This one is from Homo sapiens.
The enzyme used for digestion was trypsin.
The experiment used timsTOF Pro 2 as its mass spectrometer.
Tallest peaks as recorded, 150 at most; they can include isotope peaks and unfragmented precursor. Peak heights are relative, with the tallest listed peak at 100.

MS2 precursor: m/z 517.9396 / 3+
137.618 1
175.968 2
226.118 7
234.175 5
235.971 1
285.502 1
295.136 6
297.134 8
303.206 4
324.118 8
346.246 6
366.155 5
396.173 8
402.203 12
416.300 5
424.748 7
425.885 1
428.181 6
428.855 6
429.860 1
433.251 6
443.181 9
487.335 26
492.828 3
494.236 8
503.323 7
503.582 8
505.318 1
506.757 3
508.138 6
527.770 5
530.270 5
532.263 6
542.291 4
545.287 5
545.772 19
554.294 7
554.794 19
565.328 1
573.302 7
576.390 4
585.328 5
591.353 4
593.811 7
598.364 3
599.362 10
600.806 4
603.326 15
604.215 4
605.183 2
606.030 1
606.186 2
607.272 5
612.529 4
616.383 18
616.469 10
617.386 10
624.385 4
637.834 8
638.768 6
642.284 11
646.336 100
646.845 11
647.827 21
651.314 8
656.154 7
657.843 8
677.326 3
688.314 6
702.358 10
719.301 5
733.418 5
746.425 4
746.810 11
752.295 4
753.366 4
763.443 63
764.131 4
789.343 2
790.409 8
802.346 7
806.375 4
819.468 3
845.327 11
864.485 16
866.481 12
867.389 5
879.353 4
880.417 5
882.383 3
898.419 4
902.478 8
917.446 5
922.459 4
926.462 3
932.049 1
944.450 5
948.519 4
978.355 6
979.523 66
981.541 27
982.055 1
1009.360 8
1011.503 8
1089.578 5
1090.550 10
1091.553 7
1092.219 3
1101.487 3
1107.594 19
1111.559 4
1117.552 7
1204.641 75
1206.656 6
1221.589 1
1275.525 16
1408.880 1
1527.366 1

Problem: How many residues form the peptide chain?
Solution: Peptide length = 13 residues.

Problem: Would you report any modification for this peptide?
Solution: Nope.

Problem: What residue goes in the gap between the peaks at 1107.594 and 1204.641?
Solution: The separation is 97.047, consistent with proline (P) at residue mass 97.053.

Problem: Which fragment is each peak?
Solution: y3 416.300 | y4 487.335 | y5 616.383 | y6 763.443 | y7 864.485 | y8 979.523 | y9 1107.594 | y9++ 554.294 | y10 1204.641 | y11++ 646.336 | b5 573.302 | y5-H2O 598.364 | y5-NH3 599.362 | y6-NH3 746.425 | y9-H2O 1089.578 | y9-NH3 1090.550 | y9-H2O++ 545.287 | y9-NH3++ 545.772 | y10-H2O++ 593.811 | y11-NH3++ 637.834 | int. PQ 226.118 | int. SPQD 428.181 | y5 iso1 617.386 | y9-NH3 iso1 1091.553

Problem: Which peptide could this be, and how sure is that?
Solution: FLSPQDTFEALKR, almost certain

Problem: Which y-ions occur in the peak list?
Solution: y3, y4, y5, y6, y7, y8, y9, y10 and y11.

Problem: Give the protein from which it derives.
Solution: RNA-binding protein 12 (RBM12, Q9NTZ6), residues 350 to 362.